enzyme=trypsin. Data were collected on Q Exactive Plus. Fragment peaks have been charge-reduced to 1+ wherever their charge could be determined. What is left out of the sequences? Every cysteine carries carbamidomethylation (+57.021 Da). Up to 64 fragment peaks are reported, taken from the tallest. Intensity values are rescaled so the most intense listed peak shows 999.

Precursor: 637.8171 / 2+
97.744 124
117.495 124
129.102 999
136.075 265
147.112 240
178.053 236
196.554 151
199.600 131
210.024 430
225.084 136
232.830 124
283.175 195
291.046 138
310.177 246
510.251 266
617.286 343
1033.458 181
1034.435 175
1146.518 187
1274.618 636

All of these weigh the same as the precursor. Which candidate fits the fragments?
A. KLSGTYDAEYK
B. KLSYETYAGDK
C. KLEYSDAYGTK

KLSGTYDAEYK, candidate A.

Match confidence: firm, 99%
What each peak is:
mz,ion
129.10,y(1)-H2O
136.08,Y immonium
147.11,y(1)
310.18,y(2)
510.25,y(4)
1033.46,y(9)
1146.52,y(10)
1274.62,precursor